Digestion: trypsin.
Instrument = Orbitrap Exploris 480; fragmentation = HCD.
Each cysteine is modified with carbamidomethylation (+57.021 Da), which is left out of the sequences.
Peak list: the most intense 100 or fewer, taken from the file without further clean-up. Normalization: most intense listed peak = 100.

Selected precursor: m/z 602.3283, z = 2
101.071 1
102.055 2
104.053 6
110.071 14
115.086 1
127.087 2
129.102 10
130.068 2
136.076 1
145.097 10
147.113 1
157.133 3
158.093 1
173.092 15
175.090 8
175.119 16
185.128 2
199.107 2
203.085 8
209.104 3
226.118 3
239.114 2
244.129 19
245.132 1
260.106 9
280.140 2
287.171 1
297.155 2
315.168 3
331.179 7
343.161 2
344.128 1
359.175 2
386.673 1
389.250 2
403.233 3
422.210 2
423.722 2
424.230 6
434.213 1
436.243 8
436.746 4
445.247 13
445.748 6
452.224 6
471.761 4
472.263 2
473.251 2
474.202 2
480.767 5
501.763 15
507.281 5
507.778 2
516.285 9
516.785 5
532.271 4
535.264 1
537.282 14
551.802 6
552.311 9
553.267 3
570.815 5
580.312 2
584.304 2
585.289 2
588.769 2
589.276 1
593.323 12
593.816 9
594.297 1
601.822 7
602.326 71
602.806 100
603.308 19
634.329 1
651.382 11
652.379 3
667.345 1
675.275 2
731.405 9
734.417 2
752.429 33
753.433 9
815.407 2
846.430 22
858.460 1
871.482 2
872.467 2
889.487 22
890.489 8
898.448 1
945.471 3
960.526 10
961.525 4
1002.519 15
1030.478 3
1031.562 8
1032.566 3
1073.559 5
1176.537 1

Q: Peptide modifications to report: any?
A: None to report.

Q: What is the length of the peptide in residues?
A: Number of residues: 11.

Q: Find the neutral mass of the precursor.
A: 1202.642 Da, obtained as 2 × (m/z − 1.00728).

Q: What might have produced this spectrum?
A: TAAAHTVYTLR, probability 99%

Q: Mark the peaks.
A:
175.119 → y1
389.250 → y3
552.311 → y4
651.382 → y5
752.429 → y6
889.487 → y7
445.247 → y7 2+
960.526 → y8
480.767 → y8 2+
1031.562 → y9
516.285 → y9 2+
551.802 → y10 2+
173.092 → b2
244.129 → b3
315.168 → b4
452.224 → b5
553.267 → b6
815.407 → b8
158.093 → y1-NH3
734.417 → y6-H2O
871.482 → y7-H2O
872.467 → y7-NH3
436.243 → y7-H2O 2+
471.761 → y8-H2O 2+
507.281 → y9-H2O 2+
226.118 → b3-H2O
297.155 → b4-H2O
434.213 → b5-H2O
535.264 → b6-H2O
634.329 → b7-H2O
898.448 → b9-H2O
145.097 → a2
287.171 → a4
424.230 → a5
593.323 → precursor-H2O 2+
593.816 → precursor-NH3 2+
602.326 → precursor 2+
209.104 → int. AH
239.114 → int. HT
280.140 → int. AAH
110.071 → H immonium
136.076 → Y immonium
245.132 → b3 M+1
436.746 → y7-H2O 2+ M+1
445.748 → y7 2+ M+1
472.263 → y8-H2O 2+ M+1
507.778 → y9-H2O 2+ M+1
516.785 → y9 2+ M+1
753.433 → y6 M+1
890.489 → y7 M+1
961.525 → y8 M+1
1032.566 → y9 M+1